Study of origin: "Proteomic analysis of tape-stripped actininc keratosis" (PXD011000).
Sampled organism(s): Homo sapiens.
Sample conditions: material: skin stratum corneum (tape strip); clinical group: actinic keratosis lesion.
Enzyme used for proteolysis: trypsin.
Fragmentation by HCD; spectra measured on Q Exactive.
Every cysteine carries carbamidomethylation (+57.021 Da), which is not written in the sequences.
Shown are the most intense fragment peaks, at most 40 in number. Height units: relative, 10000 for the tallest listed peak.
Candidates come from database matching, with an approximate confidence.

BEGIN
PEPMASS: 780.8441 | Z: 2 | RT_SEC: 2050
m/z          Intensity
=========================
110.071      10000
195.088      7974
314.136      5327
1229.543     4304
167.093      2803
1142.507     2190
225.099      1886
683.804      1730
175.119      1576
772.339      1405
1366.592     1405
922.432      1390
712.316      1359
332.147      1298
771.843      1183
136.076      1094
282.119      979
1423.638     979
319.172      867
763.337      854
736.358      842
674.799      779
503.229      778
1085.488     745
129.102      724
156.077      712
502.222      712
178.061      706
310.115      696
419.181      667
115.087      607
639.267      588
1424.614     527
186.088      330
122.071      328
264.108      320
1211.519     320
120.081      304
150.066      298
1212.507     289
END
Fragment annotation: y1 +R 175.119 | y3 +GS 319.172 | y7 736.358 | y9 +GQ(deam) 922.432 | y10 +Y 1085.488 | y11 +G 1142.507 | y12 +S 1229.543 | y13 +H 1366.592 | y13^2 683.804 | y14 +G 1423.638 | y14^2 712.316 | b2 +HG 195.088 | b3 +H 332.147 | b4 +S 419.181 | b6 +GY 639.267 | y12-H2O 1211.519 | y12-NH3 1212.507 | y13-H2O^2 674.799 | b3-H2O 314.136 | a2 167.093 | prec-H2O^2 771.843 | prec-NH3^2 772.339 | internal HS 225.099 | internal GHS-H2O 264.108 | internal GHS 282.119 | immonium H 110.071 | immonium Y 136.076
Peptide call: HGHSGYGQ(deam)STQTGSR (fairly confident)
Molecular formula: C62H93N23O25 | Theoretical neutral mass: 1559.6713 Da | Error: +1.5 ppm | Share of listed intensity explained: 88% | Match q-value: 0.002 | Protein: Filaggrin-2 (FLG2, Q5D862) | Position in protein: 2307-2321 | Measured neutral mass: 1559.674 Da